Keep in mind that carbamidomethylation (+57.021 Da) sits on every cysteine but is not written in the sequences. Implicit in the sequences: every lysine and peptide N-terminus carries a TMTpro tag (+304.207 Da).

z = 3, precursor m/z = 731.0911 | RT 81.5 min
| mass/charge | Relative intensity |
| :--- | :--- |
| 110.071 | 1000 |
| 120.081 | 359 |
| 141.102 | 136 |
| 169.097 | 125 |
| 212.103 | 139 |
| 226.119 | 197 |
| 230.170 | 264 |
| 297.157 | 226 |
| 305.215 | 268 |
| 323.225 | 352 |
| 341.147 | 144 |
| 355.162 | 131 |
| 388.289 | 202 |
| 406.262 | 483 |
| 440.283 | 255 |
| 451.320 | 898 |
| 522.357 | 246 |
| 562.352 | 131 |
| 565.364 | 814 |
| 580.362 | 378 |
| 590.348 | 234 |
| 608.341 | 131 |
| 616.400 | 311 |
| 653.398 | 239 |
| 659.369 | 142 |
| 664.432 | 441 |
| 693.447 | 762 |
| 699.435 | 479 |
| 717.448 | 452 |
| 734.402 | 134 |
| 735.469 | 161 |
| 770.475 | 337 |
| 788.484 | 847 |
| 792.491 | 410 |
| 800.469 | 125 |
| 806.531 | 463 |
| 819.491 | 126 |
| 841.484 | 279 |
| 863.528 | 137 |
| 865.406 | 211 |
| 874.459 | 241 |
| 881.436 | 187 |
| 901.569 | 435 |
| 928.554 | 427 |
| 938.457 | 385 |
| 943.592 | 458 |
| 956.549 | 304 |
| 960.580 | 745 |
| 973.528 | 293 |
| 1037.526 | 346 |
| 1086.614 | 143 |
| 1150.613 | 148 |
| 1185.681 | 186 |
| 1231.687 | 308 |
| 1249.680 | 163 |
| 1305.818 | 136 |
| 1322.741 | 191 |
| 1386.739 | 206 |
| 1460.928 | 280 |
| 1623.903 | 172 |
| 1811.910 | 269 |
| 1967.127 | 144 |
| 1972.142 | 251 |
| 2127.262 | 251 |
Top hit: TPLTALNTDPAGAVNK (prob. 99%)
Modifications: only the fixed ones
Monoisotopic mass: 2190.2505 Da
Error: +0.4 ppm
Matched intensity: 41%
Annotated peaks: 451.320 (y1) | 565.364 (y2) | 664.432 (y3) | 735.469 (y4) | 792.491 (y5) | 863.528 (y6) | 960.580 (y7) | 406.262 (b1) | 616.400 (b3) | 717.448 (b4) | 788.484 (b5) | 901.569 (b6) | 1231.687 (b9) | 699.435 (b4-H2O) | 770.475 (b5-H2O) | 226.119 (internal PAG) | 297.157 (internal PAGA) | 341.147 (internal DPAG) | 305.215 (tag ion)

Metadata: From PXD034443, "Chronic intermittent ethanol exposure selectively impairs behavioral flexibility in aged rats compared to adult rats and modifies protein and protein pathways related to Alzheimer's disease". The biological material was derived from Rattus norvegicus. Sample conditions: material: hippocampus; time: young adult (8 weeks old at start); tmt mix: ethanol gavage and water gavage rats; fraction: 9. The protease here was trypsin. Mass spectrometer: Q Exactive HF.